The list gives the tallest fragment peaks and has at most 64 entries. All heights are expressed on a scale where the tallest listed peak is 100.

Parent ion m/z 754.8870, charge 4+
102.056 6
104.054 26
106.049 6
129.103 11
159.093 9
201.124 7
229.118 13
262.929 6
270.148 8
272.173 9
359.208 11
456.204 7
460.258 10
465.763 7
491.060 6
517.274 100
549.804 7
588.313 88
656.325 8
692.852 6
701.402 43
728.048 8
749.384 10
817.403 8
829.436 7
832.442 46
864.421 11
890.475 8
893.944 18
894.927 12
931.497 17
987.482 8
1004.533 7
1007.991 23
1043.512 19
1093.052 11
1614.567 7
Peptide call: LSSPDGVAMIKADVESGEIDAVMLAGTSPR (prob. 0.90)
Elemental formula: C127H214N34O46S2 | Theoretical neutral mass: 3015.4893 Da | Mass error: +9.8 ppm | Cleavages seen: 13 of 29 | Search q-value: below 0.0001 | Protein match: Heterodisulfide reductase subunit A (C3Y92_17695, A0A4P6HU23) | Protein positions: 44-73 | Measured neutral mass: 3015.519 Da | Residues the ladder does not order: L1-S2, S3-V7, A8-V14, E15-E18, I19-D20, P29-R30
Peak assignments:
mz,ion
272.173,y2 +PR
359.208,y3 +S
460.258,y4 +T
517.274,y5 +G
588.313,y6 +A
701.402,y7 +L
832.442,y8 +M
931.497,y9 +V
201.124,b2 +LS
656.325,b7
692.852,b14^2
893.944,b18^2
1007.991,b20^2 +ID
1043.512,b21^2 +A
1093.052,b22^2 +V
270.148,b3-18
229.118,int VE
102.056,immonium E
104.054,immonium M

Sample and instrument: Sample details: material: cells; genotype: wild type; treatment: electron donor: methanol; dose: 20 mM; medium: sulfate basal medium with cobalt and vitamin B12; time: mid-exponential phase. Digestion was done with trypsin. The mass spectrometer used was Orbitrap Exploris 480, with HCD as the fragmentation method.